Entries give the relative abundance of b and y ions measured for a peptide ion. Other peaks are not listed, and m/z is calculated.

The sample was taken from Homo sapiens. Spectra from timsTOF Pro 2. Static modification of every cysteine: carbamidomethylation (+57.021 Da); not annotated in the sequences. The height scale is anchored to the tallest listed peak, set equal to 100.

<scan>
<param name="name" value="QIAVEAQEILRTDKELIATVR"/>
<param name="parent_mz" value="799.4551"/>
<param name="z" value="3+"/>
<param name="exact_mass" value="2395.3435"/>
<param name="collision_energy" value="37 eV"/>
<x>274.187 313.187 412.255 446.272 465.293 541.298 559.356 651.380 672.440 676.880 707.922 764.464 801.483 828.986 862.963 869.436 893.015 928.534 929.578 982.520 993.055 1042.589 1044.605 1078.108 1134.650 1145.652 1251.706</x>
<y>52.1 17.8 37.0 16.4 93.2 16.4 30.1 57.5 46.6 13.7 52.1 84.9 46.6 64.4 15.1 49.3 74.0 49.3 13.7 13.7 52.1 89.1 13.7 100.0 27.4 30.1 13.7</y>
<label>"y2" "b3" "b4" "y4" "y8^2+" "b5" "y5" "y11^2+" "y6" "b12^2+" "y12^2+" "y13^2+" "y7" "y14^2+" "b15^2+" "b8" "y15^2+" "y16^2+" "y8" "b9" "y17^2+" "y18^2+" "y9" "y19^2+" "y20^2+" "y10" "b11"</label>
</scan>

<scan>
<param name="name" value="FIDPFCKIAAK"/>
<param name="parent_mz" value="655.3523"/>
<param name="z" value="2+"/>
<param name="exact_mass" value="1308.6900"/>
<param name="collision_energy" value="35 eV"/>
<x>261.160 376.187 402.271 690.397 837.465 934.518 1049.545</x>
<y>95.0 27.5 100.0 55.0 30.0 55.0 52.5</y>
<label>"b2" "b3" "y4" "y6" "y7" "y8" "y9"</label>
</scan>

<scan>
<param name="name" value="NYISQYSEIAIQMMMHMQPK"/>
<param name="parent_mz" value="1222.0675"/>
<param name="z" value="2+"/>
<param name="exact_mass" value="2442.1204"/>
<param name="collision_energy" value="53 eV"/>
<x>372.224 391.198 640.324 985.426 1033.445 1161.504 1169.547 1345.625</x>
<y>100.0 47.2 45.3 49.0 45.3 18.9 43.4 18.9</y>
<label>"y3" "b3" "y5" "b8" "y8" "y9" "b10" "y11"</label>
</scan>

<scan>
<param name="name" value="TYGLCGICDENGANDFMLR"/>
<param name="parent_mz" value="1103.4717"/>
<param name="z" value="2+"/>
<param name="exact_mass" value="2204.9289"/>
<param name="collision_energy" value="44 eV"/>
<x>265.118 288.203 322.140 419.243 435.224 566.312 595.254 652.276 681.339 765.360 795.382 866.419 923.440 925.391 1037.483 1166.526 1169.460 1281.553 1283.503 1441.583 1611.689</x>
<y>22.6 47.2 43.4 75.5 41.5 100.0 83.0 79.2 41.5 41.5 22.6 49.0 60.4 100.0 22.6 56.6 50.9 43.4 18.9 79.2 73.6</y>
<label>"b2" "y2" "b3" "y3" "b4" "y4" "b5" "b6" "y5" "b7" "y6" "y7" "y8" "b8" "y9" "y10" "b10" "y11" "b11" "y12" "y14"</label>
</scan>

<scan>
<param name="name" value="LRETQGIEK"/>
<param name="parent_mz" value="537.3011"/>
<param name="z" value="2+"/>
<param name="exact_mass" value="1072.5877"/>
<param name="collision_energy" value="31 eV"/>
<x>270.192 276.155 446.261 500.283 574.320 628.341 685.363 798.447 804.410 927.489</x>
<y>11.9 75.0 47.6 44.0 27.4 32.2 100.0 53.6 14.3 11.9</y>
<label>"b2" "y2" "y4" "b4" "y5" "b5" "b6" "b7" "y7" "b8"</label>
</scan>

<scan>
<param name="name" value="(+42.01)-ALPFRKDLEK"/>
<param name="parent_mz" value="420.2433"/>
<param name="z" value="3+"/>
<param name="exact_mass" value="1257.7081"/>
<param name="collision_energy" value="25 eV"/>
<x>276.155 389.239 394.735 468.269 516.795 573.338 632.361 870.483 935.531 1032.584</x>
<y>6.5 47.4 22.1 14.9 100.0 32.5 14.3 7.1 24.0 37.7</y>
<label>"y2" "y3" "y6^2+" "y7^2+" "y8^2+" "y9^2+" "y5" "b7" "y7" "y8"</label>
</scan>